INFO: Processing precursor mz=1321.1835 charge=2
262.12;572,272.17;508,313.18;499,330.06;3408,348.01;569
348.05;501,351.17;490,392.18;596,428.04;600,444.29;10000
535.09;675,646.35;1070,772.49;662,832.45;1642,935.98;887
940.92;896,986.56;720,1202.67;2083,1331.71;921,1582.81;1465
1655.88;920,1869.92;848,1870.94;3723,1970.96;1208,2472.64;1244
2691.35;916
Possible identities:
1. IAQFNVVSEAHNEGTIVSVSDGVIR (prob. 90%)
Modified residues: none; Calculated mass: 2640.3507 Da; Mass error: +0.6 ppm; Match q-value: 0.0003; Neutral mass: 2640.352 Da; Order taken from the database: I1-Q3, F4-V7, S8-A10, H11-N12, G14-V17, S18-V19, S20-D21, G22-R25
Annotated peaks:
m/z 444.29: y4
m/z 646.35: y6
m/z 832.45: y8
m/z 1202.67: y12
m/z 1331.71: y13
m/z 1582.81: y15
m/z 1869.92: y18
m/z 313.18: b3
m/z 262.12: internal FN

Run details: Protein digestion was performed with trypsin.